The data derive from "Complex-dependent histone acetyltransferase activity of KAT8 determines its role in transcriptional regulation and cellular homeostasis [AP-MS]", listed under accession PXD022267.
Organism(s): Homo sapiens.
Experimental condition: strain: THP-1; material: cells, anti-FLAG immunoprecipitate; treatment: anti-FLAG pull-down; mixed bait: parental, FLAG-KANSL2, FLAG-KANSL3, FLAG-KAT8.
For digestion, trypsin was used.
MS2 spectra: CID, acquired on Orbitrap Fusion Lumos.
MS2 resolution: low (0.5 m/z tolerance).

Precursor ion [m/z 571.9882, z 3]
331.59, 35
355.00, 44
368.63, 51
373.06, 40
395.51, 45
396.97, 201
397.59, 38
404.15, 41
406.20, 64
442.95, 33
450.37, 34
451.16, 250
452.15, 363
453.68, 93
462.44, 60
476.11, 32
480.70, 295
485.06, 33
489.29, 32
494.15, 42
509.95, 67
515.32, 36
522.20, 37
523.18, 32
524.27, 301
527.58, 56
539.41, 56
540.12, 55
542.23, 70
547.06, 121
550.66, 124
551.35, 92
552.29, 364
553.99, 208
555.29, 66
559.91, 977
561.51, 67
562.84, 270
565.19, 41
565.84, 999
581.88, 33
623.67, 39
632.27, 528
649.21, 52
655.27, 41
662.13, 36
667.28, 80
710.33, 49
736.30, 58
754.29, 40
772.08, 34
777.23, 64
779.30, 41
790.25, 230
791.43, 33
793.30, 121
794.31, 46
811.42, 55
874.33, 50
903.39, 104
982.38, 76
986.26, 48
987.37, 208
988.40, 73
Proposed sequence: [TMTpro]-VEEQLGSDTK[TMTpro] (almost certain)
Formula: C61[13C]14H126N14[15N]4O26
Calculated monoisotopic mass: 1712.9442 Da
Precursor mass error: -0.8 ppm
Backbone bonds with an ion: 7 of 9
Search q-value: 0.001
Organism: Homo sapiens
What each peak is: 404.15 = b1; 406.20 = y5^2+; 451.16 = y1; 452.15 = b5^2+; 453.68 = y6-18^2+; 480.70 = b6^2+; 524.27 = b7^2+; 552.29 = y2; 565.84 = p-18^3+; 632.27 = b9^2+; 667.28 = y3; 736.30 = y4-18; 754.29 = y4; 790.25 = b4; 791.43 = b4 M+1; 793.30 = y5-18; 811.42 = y5; 903.39 = b5